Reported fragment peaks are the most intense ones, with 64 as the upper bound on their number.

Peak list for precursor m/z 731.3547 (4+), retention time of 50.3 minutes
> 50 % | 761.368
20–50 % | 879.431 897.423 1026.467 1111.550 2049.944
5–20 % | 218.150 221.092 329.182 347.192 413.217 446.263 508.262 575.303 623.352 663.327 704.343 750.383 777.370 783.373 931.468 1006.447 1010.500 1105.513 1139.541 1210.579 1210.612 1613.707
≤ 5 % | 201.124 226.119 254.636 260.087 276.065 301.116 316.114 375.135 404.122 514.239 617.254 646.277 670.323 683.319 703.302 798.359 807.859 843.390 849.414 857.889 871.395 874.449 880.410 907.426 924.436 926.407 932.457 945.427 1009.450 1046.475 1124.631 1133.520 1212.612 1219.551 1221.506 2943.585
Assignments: 413.217 y3; 623.352 y5; 783.373 y6; 897.423 y7; 1010.500 y8; 1111.550 y9; 1210.612 y10; 508.262 b4; 254.636 b4++; 750.383 b6; 879.431 b7; 1026.467 b8; 1139.541 b9; 1210.579 b10; 1613.707 b13; 880.410 y7-NH3; 704.343 y12-NH3++; 1009.450 b8-NH3; 798.359 b13-H2O++; 201.124 int(VT); 276.065 int(C(cam)D); 329.182 int(TIN); 375.135 int(C(cam)DV); 404.122 int(QC(cam)D)
First choice: RVHDLEEM(ox)LAQC(cam)DVVTINC(cam)PLHEK
Match probability: 99%
Alternatives: none close
Modified residues: oxidation on M8, carbamidomethylation on C12 and carbamidomethylation on C19; Elemental formula: C122H200N36O41S3; Error: +2.2 ppm; Explained intensity: 50%; Bonds covered: 14 of 23; Precursor neutral mass: 2921.390 Da; Order taken from the database: R1-D4, L5-E6, Q11-D13, P20-L21, H22-K24
Likely also present: GYADNLKDEVNKPGFAASDGLGEEVEAK [z=4] - 218.150 y2; 221.092 b2; 347.192 y3; 446.263 y4; 575.303 y5; 761.368 y7; 874.449 y8; 931.468 y9; 1006.447 b9; 1105.513 b10; 1219.551 b11; 2049.944 b20

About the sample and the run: The sample was obtained from Sordaria macrospora. Recorded for this sample: strain: R19027 (wild type); genotype: wild type; genome: PRJNA391581; material: mycelium; time: 7 days; medium: BMM liquid medium; method: trypsin digestion, pH 8. Proteolytic enzyme: trypsin.